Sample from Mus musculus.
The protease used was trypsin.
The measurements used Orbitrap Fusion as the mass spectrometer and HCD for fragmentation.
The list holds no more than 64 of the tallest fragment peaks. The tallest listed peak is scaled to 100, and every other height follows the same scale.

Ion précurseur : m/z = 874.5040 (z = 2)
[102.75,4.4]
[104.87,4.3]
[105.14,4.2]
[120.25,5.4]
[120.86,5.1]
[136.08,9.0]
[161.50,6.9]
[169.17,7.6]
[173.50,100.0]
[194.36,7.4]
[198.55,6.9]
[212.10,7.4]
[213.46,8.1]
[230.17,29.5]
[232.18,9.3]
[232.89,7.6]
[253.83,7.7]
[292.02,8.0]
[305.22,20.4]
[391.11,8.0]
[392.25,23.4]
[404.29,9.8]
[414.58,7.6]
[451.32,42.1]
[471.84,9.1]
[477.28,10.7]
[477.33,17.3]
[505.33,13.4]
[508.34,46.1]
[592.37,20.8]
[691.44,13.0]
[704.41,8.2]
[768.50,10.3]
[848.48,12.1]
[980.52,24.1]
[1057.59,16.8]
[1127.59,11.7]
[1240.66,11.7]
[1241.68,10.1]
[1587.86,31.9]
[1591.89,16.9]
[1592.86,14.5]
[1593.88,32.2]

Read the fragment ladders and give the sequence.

In neutral form, the 2+ precursor at m/z 874.5040 has a mass of 1746.993 Da.

y series (read from the C-terminus; start 19.018, water plus a proton):
y1 451.32: +432.30 = K(+304.21)
y2 508.34: +57.02 = G
y4 768.50: +260.16 = a gap, perhaps F + L/I
y ion 1057.59: +289.09 = a gap, perhaps C(+57.02) + E
Going from the last y ion to the whole peptide (MH+): 690.41 = an open gap

Start at 1.007 (a proton) and follow the b series from the N-terminus:
b1 392.25: +391.24 = S with the terminal +304.21
b2 505.33: +113.08 = L/I
b3 592.37: +87.04 = S
b4 691.44: +99.07 = V
b ion 980.52: +289.08 = a gap, perhaps C(+57.02) + E
b ion 1127.59: +147.07 = F
Remainder from the last b ion to MH+ minus water: 602.40 = an open gap

Between the cleavages of b 1127.59 and y 508.34, by the precursor mass: 113.08 = L/I

Result: (tmtpro)-SLSV[289.08]FLGK(tmtpro), incomplete where a mass is shown. Any L could be I.

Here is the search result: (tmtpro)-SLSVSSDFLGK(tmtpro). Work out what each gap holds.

Gap 289.08 -> SSD (289.091)
The peptide's calculated mass is 1747.001 Da.

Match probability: 0.90
Peak identities:
| m/z | ion |
|---|---|
| 451.32 | y1 +K(tmtpro) |
| 508.34 | y2 +G |
| 768.50 | y4 +FL |
| 1057.59 | y7 +SSD |
| 392.25 | b1 +(tmtpro)-S |
| 505.33 | b2 +L |
| 592.37 | b3 +S |
| 691.44 | b4 +V |
| 980.52 | b7 +SSD |
| 1127.59 | b8 +F |
| 477.33 | a2 |
| 305.22 | whole tag |